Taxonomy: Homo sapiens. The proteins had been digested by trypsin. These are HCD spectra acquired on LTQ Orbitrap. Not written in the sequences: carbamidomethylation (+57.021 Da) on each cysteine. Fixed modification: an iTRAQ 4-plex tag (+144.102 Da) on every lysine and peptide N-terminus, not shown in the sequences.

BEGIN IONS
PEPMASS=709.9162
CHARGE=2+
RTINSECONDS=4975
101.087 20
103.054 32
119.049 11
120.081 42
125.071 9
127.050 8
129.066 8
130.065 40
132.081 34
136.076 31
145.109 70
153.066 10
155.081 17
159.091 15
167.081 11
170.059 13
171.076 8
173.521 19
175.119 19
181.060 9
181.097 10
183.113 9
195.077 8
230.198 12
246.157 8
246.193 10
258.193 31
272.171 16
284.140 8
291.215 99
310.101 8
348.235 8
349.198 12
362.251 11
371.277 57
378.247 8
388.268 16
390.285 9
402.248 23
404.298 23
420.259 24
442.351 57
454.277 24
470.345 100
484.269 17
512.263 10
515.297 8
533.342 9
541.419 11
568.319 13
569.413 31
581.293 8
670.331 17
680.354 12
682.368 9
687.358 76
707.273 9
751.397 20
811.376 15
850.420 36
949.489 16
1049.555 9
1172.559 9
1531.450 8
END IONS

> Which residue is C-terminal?
Arginine, written R.

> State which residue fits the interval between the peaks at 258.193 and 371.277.
Spacing 113.084 -> leucine or isoleucine (L/I), residue mass 113.084.

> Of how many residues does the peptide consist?
Residue count: 10.

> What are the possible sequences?
1) LLVVYPWTQR: 99%

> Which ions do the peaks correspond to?
- y1, 175.119
- y5, 687.358
- y6, 850.420
- y7, 949.489
- b1, 258.193
- b2, 371.277
- b3, 470.345
- b4, 569.413
- y5-NH3, 670.331
- a1, 230.198
- a3, 442.351
- a4, 541.419
- Imm-Y, 136.076
- Imm-W, 159.091
- intact tag, 145.109

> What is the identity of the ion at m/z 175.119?
Ion: y1. m/z: 175.119. Corresponds to the last residue (R), charge 1+.

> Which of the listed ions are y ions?
y1, y5, y6 and y7.

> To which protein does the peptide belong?
Hemoglobin subunit delta (HBD, P02042), residues 32 to 41 (other genes whose proteins hold it: 6).